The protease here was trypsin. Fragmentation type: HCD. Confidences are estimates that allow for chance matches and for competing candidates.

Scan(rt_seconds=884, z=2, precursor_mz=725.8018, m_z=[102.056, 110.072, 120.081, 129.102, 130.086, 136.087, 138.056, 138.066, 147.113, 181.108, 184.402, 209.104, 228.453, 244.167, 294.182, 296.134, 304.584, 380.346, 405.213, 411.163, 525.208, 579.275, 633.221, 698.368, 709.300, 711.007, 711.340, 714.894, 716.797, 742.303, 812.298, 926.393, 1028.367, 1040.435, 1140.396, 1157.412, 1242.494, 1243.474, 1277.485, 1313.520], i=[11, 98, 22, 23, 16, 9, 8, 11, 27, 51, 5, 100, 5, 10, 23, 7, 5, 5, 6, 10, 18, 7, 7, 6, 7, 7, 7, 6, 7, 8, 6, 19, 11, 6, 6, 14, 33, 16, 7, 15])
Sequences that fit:
1) HASDNPSCSEEFK (prob. 99%)
PTMs: none; Elemental formula: C59H87N17O24S; Intensity explained: 83%; Backbone bonds with an ion: 10 of 12; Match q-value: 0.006
Peak assignments:
ion	m/z
y1	147.113
y2	294.182
y6	742.303
y8	926.393
y9	1040.435
y11	1242.494
y12	1313.520
b2	209.104
b3	296.134
b4	411.163
b5	525.208
b7	709.300
b8	812.298
b10	1028.367
b11	1157.412
y1-H2O	129.102
y1-NH3	130.086
y3-H2O	405.213
b11-NH3	1140.396
a2	181.108
p-H2O^2+	716.797
internal PSCSEE	633.221
immonium E	102.056
immonium H	110.072
immonium F	120.081